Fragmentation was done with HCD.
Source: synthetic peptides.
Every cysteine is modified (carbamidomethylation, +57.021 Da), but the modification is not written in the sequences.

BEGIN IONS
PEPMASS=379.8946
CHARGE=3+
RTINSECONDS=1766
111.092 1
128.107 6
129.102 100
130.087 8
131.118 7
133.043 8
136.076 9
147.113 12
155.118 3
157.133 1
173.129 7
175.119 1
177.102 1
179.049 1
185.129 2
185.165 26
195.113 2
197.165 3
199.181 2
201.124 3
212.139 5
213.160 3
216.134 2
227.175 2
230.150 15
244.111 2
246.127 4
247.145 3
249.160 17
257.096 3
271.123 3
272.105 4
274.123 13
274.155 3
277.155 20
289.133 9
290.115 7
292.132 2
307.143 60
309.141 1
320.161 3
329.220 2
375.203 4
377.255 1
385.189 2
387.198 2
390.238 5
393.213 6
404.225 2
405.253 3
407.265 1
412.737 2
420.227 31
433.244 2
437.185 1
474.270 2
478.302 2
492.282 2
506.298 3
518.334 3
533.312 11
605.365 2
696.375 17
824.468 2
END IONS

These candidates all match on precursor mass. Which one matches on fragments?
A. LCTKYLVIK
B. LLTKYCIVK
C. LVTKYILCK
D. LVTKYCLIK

Best fit: C

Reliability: 99%
Labelled peaks: 129.102 y1-H2O, 307.143 y2, 420.227 y3, 185.165 a2, 696.375 y5, 147.113 y1, 533.312 y4, 289.133 y2-H2O, 136.076 imm Y, 133.043 imm C(cam), 130.087 y1-NH3, 290.115 y2-NH3, 393.213 internal TKY, 390.238 internal YIL, 375.203 internal TKY-H2O, 213.160 b2, 518.334 internal KYIL, 506.298 internal TKYI, 492.282 internal VTKY, 824.468 y6, 605.365 b5, 329.220 internal VTK, 412.737 y6²⁺, 404.225 y6-NH3²⁺, 407.265 b7-H2O²⁺